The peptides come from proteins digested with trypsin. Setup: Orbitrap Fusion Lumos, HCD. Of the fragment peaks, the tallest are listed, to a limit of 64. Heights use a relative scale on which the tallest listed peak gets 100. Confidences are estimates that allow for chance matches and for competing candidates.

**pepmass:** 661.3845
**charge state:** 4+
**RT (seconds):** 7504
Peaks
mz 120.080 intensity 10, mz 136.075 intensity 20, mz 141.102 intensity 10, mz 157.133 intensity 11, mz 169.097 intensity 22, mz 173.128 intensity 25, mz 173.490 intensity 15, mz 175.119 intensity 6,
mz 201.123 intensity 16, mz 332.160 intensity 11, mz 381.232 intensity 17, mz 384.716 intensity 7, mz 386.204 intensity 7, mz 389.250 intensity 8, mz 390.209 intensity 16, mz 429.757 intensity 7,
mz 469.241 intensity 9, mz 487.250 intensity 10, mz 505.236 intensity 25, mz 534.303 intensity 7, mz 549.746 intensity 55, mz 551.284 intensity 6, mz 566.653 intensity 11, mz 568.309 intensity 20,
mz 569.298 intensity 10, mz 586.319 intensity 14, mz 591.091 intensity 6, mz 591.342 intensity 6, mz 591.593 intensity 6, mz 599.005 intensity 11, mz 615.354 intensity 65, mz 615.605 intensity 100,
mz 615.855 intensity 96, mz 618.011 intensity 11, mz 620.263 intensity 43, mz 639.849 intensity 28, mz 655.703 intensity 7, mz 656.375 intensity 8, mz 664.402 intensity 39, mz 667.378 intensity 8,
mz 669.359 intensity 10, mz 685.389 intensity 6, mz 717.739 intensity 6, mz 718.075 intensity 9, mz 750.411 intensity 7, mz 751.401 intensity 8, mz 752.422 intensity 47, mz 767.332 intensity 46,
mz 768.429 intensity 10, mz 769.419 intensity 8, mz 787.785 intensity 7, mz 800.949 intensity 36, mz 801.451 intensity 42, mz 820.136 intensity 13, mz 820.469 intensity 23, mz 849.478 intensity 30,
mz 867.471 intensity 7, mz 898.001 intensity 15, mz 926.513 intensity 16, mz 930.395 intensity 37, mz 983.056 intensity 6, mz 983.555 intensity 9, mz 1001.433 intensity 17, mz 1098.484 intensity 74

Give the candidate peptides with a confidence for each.
1. ALPPLSVLGPPPPKPNRPPNVDLTR - high, 99%

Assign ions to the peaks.
a2 157.133, y1 175.119, y3 389.250, y4-NH3 487.250, y9++ 534.303, y15+++ 566.653, y5-NH3 586.319, y22++++ 591.091, y22++++ iso1 591.342, y22++++ iso2 591.593, y16+++ 599.005, y23++++ 615.354, y23++++ iso1 615.605, y23++++ iso2 615.855, y17+++ 618.011, y11++ 639.849, y18+++ 655.703, y20+++ 717.739, y20+++ iso1 718.075, y13++ 752.422, y22+++ 787.785, y14++ 800.949, y14++ iso1 801.451, y23+++ 820.136, y23+++ iso1 820.469, y15++ 849.478, y16++ 898.001, y17++ 926.513, y18++ 983.056, y18++ iso1 983.555